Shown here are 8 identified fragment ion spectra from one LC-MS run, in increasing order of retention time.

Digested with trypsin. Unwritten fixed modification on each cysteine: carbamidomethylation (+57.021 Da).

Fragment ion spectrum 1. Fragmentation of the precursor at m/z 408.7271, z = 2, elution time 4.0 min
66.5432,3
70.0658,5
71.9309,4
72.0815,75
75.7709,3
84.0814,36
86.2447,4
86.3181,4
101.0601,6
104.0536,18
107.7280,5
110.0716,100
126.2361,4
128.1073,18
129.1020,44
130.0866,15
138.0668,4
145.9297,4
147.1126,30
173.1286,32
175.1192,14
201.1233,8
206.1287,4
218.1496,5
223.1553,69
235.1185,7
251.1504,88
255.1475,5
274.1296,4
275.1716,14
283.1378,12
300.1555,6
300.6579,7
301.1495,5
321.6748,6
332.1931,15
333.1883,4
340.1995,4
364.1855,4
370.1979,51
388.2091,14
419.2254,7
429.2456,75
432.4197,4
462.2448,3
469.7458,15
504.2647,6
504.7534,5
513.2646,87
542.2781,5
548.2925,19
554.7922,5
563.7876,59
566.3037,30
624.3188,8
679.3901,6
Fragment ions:
  147.1126 y1 +K
  218.1496 y2 +A
  275.1716 y3 +G
  332.1931 y4 +G
  429.2456 y5 +P
  566.3037 y6 +H
  679.3901 y7 +L
  340.1995 y7^2
  251.1504 b2 +HL
  388.2091 b3 +H
  542.2781 b5 +PG
  300.1555 b6^2 +G
  129.1020 y1-H2O
  130.0866 y1-NH3
  201.1233 y2-NH3
  370.1979 b3-H2O
  223.1553 a2
  235.1185 internal-HP
  283.1378 internal-PGGA
  70.0658 immonium P
  84.0814 immonium K-NH3
  110.0716 immonium H
Top candidate: HLHPGGAK
Chance of being right: 99%
Modified residues: none
Bond coverage: 7 of 7

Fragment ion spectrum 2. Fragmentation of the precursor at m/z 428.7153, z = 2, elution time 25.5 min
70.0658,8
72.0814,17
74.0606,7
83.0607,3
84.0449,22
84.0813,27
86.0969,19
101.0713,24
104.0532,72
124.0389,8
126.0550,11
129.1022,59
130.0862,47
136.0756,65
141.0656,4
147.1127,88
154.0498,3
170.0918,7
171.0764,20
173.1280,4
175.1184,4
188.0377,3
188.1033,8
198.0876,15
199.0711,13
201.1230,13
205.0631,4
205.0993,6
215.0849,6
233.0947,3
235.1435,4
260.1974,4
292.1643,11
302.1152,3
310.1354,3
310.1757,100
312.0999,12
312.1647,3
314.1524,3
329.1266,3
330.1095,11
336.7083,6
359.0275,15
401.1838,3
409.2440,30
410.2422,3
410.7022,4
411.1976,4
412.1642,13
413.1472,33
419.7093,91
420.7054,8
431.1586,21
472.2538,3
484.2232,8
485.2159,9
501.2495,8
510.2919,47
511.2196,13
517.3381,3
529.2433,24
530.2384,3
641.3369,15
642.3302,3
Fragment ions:
  147.1127 y1 +K
  310.1757 y2 +Y
  409.2440 y3 +V
  510.2919 y4 +T
  641.3369 y5 +M
  129.1022 y1-H2O
  130.0862 y1-NH3
  292.1643 y2-H2O
  312.1647 y5-H2O^2
  198.0876 b2-H2O
  199.0711 b2-NH3
  329.1266 b3-H2O
  330.1095 b3-NH3
  431.1586 b4-NH3
  529.2433 b5-H2O
  101.0713 a1
  188.1033 a2
  419.7093 precursor-H2O^2
  173.1280 internal-TV-CO
  201.1230 internal-TV
  205.0993 internal-MT-CO
  215.0849 internal-MT-H2O
  233.0947 internal-MT
  72.0814 immonium V
  74.0606 immonium T
  84.0449 immonium Q-NH3
  84.0813 immonium K-NH3
  104.0532 immonium M
  136.0756 immonium Y
Top candidate: QSMTVYK
Chance of being right: 98%
Modified residues: none
Bond coverage: 5 of 6

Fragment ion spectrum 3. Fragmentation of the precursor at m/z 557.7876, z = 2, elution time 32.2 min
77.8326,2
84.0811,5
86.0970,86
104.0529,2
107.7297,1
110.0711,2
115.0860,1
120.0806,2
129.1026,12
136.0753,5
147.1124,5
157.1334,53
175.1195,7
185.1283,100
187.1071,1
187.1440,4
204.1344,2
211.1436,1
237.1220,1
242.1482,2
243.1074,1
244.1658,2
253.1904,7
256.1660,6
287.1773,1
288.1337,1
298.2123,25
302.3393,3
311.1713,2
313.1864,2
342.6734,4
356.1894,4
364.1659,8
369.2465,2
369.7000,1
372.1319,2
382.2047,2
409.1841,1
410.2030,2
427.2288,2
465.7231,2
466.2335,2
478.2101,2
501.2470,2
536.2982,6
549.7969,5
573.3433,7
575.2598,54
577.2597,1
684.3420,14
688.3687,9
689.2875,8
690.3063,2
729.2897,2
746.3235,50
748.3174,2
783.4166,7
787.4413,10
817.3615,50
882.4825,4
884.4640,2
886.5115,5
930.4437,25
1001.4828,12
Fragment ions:
  147.1124 y1 +K
  204.1344 y2 +G
  364.1659 y3 +C
  478.2101 y4 +N
  575.2598 y5 +P
  288.1337 y5^2
  746.3235 y7 +GN
  817.3615 y8 +A
  409.1841 y8^2
  930.4437 y9 +L
  465.7231 y9^2
  1001.4828 y10 +A
  501.2470 y10^2
  185.1283 b2 +IA
  298.2123 b3 +L
  369.2465 b4 +A
  129.1026 y1-H2O
  187.1071 y2-NH3
  157.1334 a2
  242.1482 internal-LAG
  243.1074 internal-AGN
  256.1660 internal-ALA
  313.1864 internal-ALAG
  356.1894 internal-LAGN
  372.1319 internal-PNC
  84.0811 immonium K-NH3
  86.0970 immonium L/I
Top candidate: IALAGNPNCGK
Chance of being right: 99%
Modified residues: only the fixed ones
Bond coverage: 9 of 10

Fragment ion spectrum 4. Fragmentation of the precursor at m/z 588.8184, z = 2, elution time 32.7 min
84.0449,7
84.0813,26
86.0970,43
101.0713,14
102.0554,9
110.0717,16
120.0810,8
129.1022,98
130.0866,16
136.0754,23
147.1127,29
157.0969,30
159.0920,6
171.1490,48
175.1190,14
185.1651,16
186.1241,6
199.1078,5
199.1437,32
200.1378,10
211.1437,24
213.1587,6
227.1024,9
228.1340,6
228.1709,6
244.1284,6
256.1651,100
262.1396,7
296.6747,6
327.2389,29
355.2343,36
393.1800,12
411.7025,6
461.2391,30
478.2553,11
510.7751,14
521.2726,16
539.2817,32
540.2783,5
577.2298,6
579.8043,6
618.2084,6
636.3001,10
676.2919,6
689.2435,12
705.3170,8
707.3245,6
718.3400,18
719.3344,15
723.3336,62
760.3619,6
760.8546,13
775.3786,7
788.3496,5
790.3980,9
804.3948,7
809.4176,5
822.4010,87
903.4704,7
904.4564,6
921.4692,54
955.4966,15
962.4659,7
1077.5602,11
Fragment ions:
  147.1127 y1 +K
  262.1396 y2 +D
  393.1800 y3 +M
  521.2726 y4 +K
  636.3001 y5 +D
  723.3336 y6 +S
  822.4010 y7 +V
  411.7025 y7^2
  921.4692 y8 +V
  461.2391 y8^2
  510.7751 y9^2 +V
  1077.5602 y10 +G
  539.2817 y10^2
  157.0969 b2 +VG
  256.1651 b3 +V
  355.2343 b4 +V
  130.0866 y1-NH3
  244.1284 y2-H2O
  705.3170 y6-H2O
  804.3948 y7-H2O
  129.1022 a2
  228.1709 a3
  327.2389 a4
  171.1490 internal-VV-CO
  199.1437 internal-VV
  84.0813 immonium K-NH3
Top candidate: VGVVVSDKMDK
Chance of being right: 99%
Modified residues: none
Bond coverage: 10 of 10

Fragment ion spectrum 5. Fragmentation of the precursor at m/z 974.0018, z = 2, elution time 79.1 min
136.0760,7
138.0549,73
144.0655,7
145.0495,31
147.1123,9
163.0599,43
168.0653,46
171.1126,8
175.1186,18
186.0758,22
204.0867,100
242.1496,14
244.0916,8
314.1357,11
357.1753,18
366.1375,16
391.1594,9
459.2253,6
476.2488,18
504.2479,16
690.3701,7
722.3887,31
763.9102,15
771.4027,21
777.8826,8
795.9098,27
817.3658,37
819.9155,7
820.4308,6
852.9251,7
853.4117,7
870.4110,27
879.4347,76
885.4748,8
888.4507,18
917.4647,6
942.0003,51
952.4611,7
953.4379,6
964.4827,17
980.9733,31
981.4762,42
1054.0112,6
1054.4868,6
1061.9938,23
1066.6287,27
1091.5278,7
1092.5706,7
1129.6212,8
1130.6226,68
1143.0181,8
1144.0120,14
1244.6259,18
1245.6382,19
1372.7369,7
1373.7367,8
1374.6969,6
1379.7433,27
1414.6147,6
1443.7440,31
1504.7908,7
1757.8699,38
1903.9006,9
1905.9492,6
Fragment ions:
  147.1123 y1 +K
  1130.6226 y10
  1245.6382 y11 +D
  1443.7440 y13 +PT
  795.9098 y14^2 +F
  853.4117 y15^2 +D
  917.4647 y17^2 +GA
  171.1126 b2 +IG
  242.1496 b3 +A
  357.1753 b4 +D
  504.2479 b5 +F
  817.3658 b8 +PTD
  888.4507 y8-NH3
  1066.6287 y10-CH4SO
  1379.7433 y13-CH4SO
  763.9102 y14-CH4SO^2
  476.2488 a5
  942.0003 precursor-CH4SO^2
  244.0916 internal-GAD
  314.1357 internal-PTD
  391.1594 internal-GADF
Top candidate: IGADFPTDPKEQLM(+15.99)GAIK
Chance of being right: 90%
Modified residues: oxidation on M14
Bond coverage: 8 of 17

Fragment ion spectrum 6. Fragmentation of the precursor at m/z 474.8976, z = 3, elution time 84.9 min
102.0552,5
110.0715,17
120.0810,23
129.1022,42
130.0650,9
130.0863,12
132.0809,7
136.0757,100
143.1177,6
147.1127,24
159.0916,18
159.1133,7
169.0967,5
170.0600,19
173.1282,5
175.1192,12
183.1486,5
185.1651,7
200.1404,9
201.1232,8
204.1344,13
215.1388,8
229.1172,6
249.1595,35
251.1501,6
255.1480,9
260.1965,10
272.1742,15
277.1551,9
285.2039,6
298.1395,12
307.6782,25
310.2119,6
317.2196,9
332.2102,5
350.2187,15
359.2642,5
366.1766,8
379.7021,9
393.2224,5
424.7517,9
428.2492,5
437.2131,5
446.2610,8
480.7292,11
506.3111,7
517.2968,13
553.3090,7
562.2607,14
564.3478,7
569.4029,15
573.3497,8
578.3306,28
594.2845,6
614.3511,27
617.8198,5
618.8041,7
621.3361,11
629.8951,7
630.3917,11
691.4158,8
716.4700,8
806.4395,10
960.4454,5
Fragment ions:
  175.1192 y1 +R
  393.2224 y3 +FA
  506.3111 y4 +I
  621.3361 y5 +D
  379.7021 y6^2 +H
  437.2131 y7^2 +D
  960.4454 y8 +S
  480.7292 y8^2
  562.2607 y9^2 +Y
  618.8041 y10^2 +L
  272.1742 a2
  366.1766 internal-HDI
  110.0715 immonium H
  120.0810 immonium F
  136.0757 immonium Y
  159.0916 immonium W
Top candidate: WLYSDHDIFAR
Chance of being right: 99%
Modified residues: none
Bond coverage: 9 of 10
Probable second peptide in the scan: VIHIDIDPAEIGK/3 at m/z 473.93, with y1 147.1127, y2 204.1344, y3 317.2196, b3 350.2187, y4 446.2610, y5 517.2968, b5 578.3306, y6 614.3511, b6 691.4158, b7 806.4395

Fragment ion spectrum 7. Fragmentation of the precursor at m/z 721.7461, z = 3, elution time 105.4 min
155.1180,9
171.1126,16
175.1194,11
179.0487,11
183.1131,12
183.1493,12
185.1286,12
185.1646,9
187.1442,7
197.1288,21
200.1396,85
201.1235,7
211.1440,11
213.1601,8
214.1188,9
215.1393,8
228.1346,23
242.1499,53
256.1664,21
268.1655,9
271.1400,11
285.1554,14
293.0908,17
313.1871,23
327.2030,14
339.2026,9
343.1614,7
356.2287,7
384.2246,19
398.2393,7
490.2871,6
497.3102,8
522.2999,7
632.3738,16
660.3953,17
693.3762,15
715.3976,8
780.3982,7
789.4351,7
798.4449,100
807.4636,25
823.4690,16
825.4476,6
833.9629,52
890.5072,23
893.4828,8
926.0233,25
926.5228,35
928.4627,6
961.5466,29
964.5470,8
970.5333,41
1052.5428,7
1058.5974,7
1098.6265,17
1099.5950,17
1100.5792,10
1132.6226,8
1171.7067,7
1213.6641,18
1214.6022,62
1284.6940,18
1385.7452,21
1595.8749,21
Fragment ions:
  175.1194 y1 +R
  522.2999 y4 +VFT
  823.4690 y7 +TTV
  970.5333 y8 +F
  1098.6265 y9 +K
  1213.6641 y10 +D
  1284.6940 y11 +A
  1385.7452 y12 +T
  693.3762 y12^2
  1595.8749 y14 +PI
  798.4449 y14^2
  833.9629 y15^2 +A
  890.5072 y16^2 +L
  926.0233 y17^2 +A
  961.5466 y18^2 +A
  242.1499 b3 +AAV
  313.1871 b4 +A
  384.2246 b5 +A
  497.3102 b6 +L
  789.4351 y14-H2O^2
  825.4476 y15-NH3^2
  356.2287 a5
  171.1126 internal-AV
  183.1131 internal-TV-H2O
  183.1493 internal-PI-CO
  185.1286 internal-AL
  187.1442 internal-IT-CO
  197.1288 internal-IT-H2O
  201.1235 internal-TV
  211.1440 internal-PI
  215.1393 internal-IT
  256.1664 internal-AAL
  327.2030 internal-AALA
  926.5228 y17^2 M+1
Top candidate: AAVAALAPITADKFTTVVFTR
Chance of being right: 99%
Modified residues: none
Bond coverage: 13 of 20

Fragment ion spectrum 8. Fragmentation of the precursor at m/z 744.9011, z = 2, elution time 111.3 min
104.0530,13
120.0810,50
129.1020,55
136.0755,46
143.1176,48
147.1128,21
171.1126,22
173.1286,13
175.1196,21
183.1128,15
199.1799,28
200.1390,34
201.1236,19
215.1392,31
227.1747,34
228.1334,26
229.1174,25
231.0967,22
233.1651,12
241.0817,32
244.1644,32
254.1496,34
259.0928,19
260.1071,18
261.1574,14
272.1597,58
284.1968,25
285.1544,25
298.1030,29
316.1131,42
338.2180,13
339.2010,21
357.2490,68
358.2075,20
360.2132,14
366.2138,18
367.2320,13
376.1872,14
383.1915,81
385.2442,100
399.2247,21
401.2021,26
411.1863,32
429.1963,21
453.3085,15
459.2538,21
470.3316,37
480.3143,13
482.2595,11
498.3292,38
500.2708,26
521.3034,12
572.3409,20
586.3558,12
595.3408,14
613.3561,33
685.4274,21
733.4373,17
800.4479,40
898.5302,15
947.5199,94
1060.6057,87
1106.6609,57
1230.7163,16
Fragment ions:
  147.1128 y1 +K
  244.1644 y2 +P
  358.2075 y3 +N
  459.2538 y4 +T
  572.3409 y5 +L
  685.4274 y6 +L
  800.4479 y7 +D
  947.5199 y8 +F
  1060.6057 y9 +I
  1230.7163 y11 +GI
  259.0928 b2 +EE
  316.1131 b3 +G
  429.1963 b4 +I
  129.1020 y1-H2O
  241.0817 b2-H2O
  298.1030 b3-H2O
  411.1863 b4-H2O
  231.0967 a2
  401.2021 a4
  284.1968 internal-GII
  376.1872 internal-IFD
  120.0810 immonium F
Top candidate: EEGIIFDLLTNPK
Chance of being right: 99%
Modified residues: none
Bond coverage: 11 of 12